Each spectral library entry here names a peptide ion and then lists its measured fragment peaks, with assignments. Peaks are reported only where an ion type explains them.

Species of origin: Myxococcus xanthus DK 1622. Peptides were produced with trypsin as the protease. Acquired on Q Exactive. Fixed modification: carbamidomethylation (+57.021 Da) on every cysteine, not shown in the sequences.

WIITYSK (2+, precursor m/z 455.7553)
mz:74.061, ab:1, id:immonium T
mz:84.081, ab:15, id:immonium K-NH3
mz:86.097, ab:63, id:immonium L/I
mz:101.108, ab:1, id:immonium K
mz:129.102, ab:24, id:y_1-H2O
mz:130.086, ab:10, id:y_1-NH3
mz:136.076, ab:28, id:immonium Y
mz:147.113, ab:19, id:y_1
mz:159.092, ab:85, id:immonium W
mz:187.144, ab:4, id:int. IT-CO
mz:197.129, ab:6, id:int. IT-H2O
mz:199.180, ab:4, id:int. II-CO
mz:215.139, ab:11, id:int. IT
mz:216.134, ab:12, id:y_2-H2O
mz:223.108, ab:1, id:int. YS-CO
mz:227.175, ab:6, id:int. II
mz:234.145, ab:48, id:y_2
mz:237.123, ab:5, id:int. TY-CO
mz:247.107, ab:2, id:int. TY-H2O
mz:251.103, ab:3, id:int. YS
mz:265.118, ab:10, id:int. TY
mz:272.175, ab:100, id:a_2
mz:300.171, ab:13, id:b_2
mz:310.212, ab:5, id:int. IIT-H2O
mz:328.223, ab:5, id:int. IIT
mz:334.138, ab:1, id:int. TYS-H2O
mz:352.151, ab:4, id:int. TYS
mz:360.191, ab:7, id:int. ITY-H2O
mz:378.202, ab:1, id:int. ITY
mz:379.198, ab:4, id:y_3-H2O
mz:397.208, ab:33, id:y_3
mz:447.241, ab:11, id:precursor-NH3++
mz:465.235, ab:3, id:int. ITYS
mz:480.245, ab:3, id:y_4-H2O
mz:498.255, ab:36, id:y_4
mz:593.328, ab:4, id:y_5-H2O
mz:611.339, ab:53, id:y_5
mz:706.413, ab:1, id:y_6-H2O
mz:724.423, ab:27, id:y_6
Probability correct: 99%

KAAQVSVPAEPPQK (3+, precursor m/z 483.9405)
mz:101.072, ab:9, id:immonium Q
mz:102.055, ab:9, id:immonium E
mz:129.102, ab:100, id:y_1-H2O
mz:130.086, ab:27, id:y_1-NH3
mz:147.113, ab:47, id:y_1
mz:258.145, ab:7, id:y_2-NH3
mz:271.141, ab:15, id:int. AAQ
mz:284.166, ab:25, id:b_6-H2O++
mz:298.139, ab:13, id:int. PAE
mz:323.170, ab:8, id:int. PPQ
mz:372.226, ab:14, id:y_3
mz:382.208, ab:7, id:b_4-NH3
mz:383.708, ab:53, id:y_7++
mz:395.191, ab:8, id:int. PAEP
mz:399.233, ab:15, id:b_4
mz:418.233, ab:8, id:b_9-NH3++
mz:469.277, ab:95, id:y_4
mz:498.302, ab:14, id:b_5
mz:567.327, ab:27, id:b_6-H2O
mz:580.314, ab:8, id:y_5-H2O
mz:598.322, ab:11, id:y_5
mz:669.357, ab:20, id:y_6
mz:684.406, ab:14, id:b_7
mz:766.409, ab:59, id:y_7
Probability correct: 99%

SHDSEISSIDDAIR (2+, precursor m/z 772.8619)
mz:110.072, ab:21, id:immonium H
mz:158.092, ab:2, id:y_1-NH3
mz:175.119, ab:23, id:y_1
mz:197.103, ab:15, id:a_2
mz:207.088, ab:5, id:b_2-H2O
mz:225.098, ab:100, id:b_2
mz:253.093, ab:7, id:int. HD
mz:322.113, ab:10, id:b_3-H2O
mz:340.125, ab:32, id:b_3
mz:359.241, ab:17, id:y_3
mz:409.149, ab:2, id:b_4-H2O
mz:427.158, ab:9, id:b_4
mz:474.267, ab:16, id:y_4
mz:538.190, ab:9, id:b_5-H2O
mz:556.199, ab:20, id:b_5
mz:589.294, ab:3, id:y_5
mz:651.272, ab:2, id:b_6-H2O
mz:669.280, ab:9, id:b_6
mz:702.380, ab:3, id:y_6
mz:729.346, ab:7, id:y_13++
mz:738.301, ab:2, id:b_7-H2O
mz:756.316, ab:3, id:b_7
mz:763.862, ab:3, id:precursor-H2O++
mz:764.368, ab:3, id:precursor-H2O++ iso1
mz:789.402, ab:9, id:y_7
mz:876.444, ab:35, id:y_8
mz:989.530, ab:21, id:y_9
mz:1118.565, ab:7, id:y_10
mz:1205.598, ab:24, id:y_11
mz:1302.620, ab:2, id:y_12-H2O
mz:1320.630, ab:46, id:y_12
Probability correct: 99%